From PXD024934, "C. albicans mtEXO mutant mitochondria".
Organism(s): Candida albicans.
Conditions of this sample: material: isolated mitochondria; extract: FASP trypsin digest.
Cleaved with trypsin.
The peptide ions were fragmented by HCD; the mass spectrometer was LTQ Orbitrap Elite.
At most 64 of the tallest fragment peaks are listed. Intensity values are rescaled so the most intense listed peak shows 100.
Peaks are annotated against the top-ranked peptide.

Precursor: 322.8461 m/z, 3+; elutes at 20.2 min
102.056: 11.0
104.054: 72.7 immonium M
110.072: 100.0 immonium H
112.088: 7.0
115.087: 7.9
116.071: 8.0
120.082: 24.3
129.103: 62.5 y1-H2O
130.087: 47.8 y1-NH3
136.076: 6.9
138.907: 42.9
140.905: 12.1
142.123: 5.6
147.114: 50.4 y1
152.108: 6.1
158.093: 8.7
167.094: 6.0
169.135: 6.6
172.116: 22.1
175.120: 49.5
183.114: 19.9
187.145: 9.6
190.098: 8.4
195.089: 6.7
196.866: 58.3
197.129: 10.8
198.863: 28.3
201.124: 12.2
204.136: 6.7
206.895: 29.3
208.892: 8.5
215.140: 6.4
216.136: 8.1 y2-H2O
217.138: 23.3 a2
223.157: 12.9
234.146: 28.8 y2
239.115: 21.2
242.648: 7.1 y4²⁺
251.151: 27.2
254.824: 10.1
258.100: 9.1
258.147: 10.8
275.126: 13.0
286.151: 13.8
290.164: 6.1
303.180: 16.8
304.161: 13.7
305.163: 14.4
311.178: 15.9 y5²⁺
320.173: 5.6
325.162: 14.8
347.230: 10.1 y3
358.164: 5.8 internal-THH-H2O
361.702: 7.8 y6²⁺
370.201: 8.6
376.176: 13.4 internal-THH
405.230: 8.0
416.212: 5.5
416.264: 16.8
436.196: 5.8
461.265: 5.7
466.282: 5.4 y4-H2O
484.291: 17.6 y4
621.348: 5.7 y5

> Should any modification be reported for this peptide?
Negative.

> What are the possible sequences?
#1 MLTHHLSK - near certain

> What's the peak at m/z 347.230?
The m/z 347.230 peak is y3, meaning the last 3 residues (LSK), charge 1+.

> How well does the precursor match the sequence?
Expected m/z 322.8445; deviation +5.0 ppm.